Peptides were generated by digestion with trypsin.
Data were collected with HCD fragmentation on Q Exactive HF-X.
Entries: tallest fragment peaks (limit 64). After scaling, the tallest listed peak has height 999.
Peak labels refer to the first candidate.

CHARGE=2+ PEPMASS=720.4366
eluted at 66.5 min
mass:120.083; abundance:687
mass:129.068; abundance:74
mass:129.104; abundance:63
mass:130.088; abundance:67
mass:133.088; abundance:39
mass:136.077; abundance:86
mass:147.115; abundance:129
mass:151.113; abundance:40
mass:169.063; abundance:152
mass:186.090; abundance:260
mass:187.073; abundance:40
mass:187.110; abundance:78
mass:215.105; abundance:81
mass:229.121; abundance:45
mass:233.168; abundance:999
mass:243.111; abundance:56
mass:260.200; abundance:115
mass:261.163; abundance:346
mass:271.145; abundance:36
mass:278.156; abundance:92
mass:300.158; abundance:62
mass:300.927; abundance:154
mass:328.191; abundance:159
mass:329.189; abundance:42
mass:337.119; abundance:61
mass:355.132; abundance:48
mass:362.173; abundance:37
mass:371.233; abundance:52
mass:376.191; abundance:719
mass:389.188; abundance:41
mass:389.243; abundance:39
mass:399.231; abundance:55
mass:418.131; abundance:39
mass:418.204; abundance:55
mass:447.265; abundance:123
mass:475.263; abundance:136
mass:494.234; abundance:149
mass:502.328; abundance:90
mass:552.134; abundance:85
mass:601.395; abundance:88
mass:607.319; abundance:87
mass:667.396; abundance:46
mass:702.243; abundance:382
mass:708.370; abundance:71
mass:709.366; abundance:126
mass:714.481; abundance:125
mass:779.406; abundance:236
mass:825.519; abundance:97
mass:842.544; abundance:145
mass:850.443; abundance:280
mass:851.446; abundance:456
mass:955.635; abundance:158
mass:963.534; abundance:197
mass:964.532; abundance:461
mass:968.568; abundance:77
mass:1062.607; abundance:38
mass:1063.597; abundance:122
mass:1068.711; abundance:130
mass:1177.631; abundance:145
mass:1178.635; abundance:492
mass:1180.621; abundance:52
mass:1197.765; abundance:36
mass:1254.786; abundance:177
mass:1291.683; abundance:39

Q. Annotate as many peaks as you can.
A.
147.115  y(1)
260.200  y(2)
389.243  y(3)
502.328  y(4)
601.395  y(5)
714.481  y(6)
842.544  y(7)
955.635  y(8)
1068.711  y(9)
1197.765  y(10)
1254.786  y(11)
186.090  b(2)
243.111  b(3)
129.104  y(1)-H2O
130.088  y(1)-NH3
371.233  y(3)-H2O
825.519  y(7)-NH3
169.063  b(2)-NH3
355.132  b(4)-NH3
708.370  b(7)-H2O
709.366  b(7)-NH3
300.158  int GEL

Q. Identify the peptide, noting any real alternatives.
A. GQGELLQLVLELK
Confidence in the match: firm, 99%

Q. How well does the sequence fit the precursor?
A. m/z (calc) = 720.4270; error = +13.3 ppm.

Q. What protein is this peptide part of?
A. Energy-coupling factor transporter ATP-binding protein EcfA2 (KII88_06450, A0AB35FZR2, Leuconostoc gelidum), residues 180 to 192 (not unique: other genes encoding it, 1).

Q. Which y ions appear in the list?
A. y1, y2, y3, y4, y5, y6, y7, y8, y9, y10 and y11.